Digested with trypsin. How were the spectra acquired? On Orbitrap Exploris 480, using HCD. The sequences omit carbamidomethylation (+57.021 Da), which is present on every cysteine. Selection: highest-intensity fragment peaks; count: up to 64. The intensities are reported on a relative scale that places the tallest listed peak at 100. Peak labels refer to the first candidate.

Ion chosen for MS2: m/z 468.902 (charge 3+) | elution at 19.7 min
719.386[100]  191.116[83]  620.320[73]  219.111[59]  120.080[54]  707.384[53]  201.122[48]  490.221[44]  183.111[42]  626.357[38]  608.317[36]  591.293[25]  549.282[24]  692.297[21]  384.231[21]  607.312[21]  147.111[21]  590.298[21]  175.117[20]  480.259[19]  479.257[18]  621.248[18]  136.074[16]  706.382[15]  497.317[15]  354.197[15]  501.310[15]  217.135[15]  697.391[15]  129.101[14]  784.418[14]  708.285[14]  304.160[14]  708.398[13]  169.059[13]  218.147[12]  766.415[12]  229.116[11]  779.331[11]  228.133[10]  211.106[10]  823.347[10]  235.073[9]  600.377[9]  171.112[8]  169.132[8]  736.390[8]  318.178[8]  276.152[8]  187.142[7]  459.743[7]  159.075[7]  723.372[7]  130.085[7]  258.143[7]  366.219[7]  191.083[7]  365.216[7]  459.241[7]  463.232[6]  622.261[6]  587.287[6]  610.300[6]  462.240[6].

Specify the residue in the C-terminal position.
Residue: arginine (R).

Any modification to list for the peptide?
No modification to report.

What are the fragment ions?
175.117: y1 +R | 304.160: y2 +E | 490.221: y4 +GE | 621.248: y5 +M | 708.285: y6 +S | 779.331: y7 +A | 384.231: b3 +RQV | 497.317: b4 +L | 626.357: b5 +E | 697.391: b6 +A | 784.418: b7 +S | 366.219: b3-H2O | 766.415: b7-H2O | 463.232: p-NH3^3

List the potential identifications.
RQVLEASMGEER
Confidence in the match: 0.99

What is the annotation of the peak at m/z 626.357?
You are looking at b5 at m/z 626.357, which corresponds to the first 5 residues (RQVLE), charge 1+.